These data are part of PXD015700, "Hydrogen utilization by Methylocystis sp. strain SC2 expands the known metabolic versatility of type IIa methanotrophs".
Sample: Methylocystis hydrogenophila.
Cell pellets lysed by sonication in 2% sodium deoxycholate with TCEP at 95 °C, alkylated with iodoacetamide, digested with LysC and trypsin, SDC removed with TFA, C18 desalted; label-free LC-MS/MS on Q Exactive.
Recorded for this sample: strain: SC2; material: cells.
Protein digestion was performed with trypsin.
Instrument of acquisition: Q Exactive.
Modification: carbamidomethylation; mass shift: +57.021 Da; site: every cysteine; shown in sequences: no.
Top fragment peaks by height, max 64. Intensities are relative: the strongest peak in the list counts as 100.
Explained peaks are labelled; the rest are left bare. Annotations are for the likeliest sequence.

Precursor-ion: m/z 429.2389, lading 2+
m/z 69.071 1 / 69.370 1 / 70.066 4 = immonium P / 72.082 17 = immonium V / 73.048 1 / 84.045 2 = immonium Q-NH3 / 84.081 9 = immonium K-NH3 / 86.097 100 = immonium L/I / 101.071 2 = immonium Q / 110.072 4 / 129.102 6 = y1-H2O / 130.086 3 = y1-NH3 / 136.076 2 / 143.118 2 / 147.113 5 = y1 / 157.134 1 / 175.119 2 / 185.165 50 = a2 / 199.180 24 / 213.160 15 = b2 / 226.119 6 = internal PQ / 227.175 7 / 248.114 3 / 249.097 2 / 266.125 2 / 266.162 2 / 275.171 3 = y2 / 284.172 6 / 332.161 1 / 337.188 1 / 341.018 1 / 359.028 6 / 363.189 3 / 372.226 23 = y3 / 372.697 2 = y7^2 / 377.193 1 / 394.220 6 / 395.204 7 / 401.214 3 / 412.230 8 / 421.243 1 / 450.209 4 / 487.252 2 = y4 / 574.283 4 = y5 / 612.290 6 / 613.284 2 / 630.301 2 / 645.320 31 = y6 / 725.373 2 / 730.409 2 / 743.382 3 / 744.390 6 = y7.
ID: LVASDPQK
Posterior probability: 99%
Next best: none
Modified residues: none
Formula: C37H64N10O13
Monoisotopic mass: 856.4654 Da
Precursor error: -2.5 ppm
Share of listed intensity explained: 71%
Bond coverage: 7 of 7
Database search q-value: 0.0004